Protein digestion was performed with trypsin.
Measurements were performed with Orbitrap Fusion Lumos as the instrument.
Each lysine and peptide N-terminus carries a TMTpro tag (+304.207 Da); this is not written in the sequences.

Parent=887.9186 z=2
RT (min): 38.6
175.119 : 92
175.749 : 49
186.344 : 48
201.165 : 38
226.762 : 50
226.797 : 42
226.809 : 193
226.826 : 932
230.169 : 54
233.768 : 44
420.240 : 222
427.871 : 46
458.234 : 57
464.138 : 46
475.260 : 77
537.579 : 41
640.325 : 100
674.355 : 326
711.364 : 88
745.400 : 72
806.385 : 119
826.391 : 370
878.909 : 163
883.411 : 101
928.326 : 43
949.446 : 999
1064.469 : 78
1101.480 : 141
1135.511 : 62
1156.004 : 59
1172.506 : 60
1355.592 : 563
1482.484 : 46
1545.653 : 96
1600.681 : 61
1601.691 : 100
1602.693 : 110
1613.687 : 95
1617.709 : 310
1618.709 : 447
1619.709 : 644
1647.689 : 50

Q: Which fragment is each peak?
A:
  175.119 y1
  475.260 y5
  674.355 y7
  949.446 y9
  1064.469 y10
  1135.511 y11
  1355.592 y13
  420.240 b1
  640.325 b3
  711.364 b4
  826.391 b5
  883.411 b6
  1101.480 b7
  1172.506 b8
  458.234 y5-NH3
  878.909 precursor-H2O²⁺

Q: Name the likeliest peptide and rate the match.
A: DGYADGW(+31.99)AQAGTAR
Chance of being right: 0.90

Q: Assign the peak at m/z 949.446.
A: Ion y9 is the peak at m/z 949.446: the last 9 residues (GWAQAGTAR), charge 1+.

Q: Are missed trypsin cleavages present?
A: No site was missed.

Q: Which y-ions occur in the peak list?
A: y1, y5, y7, y9, y10, y11 and y13.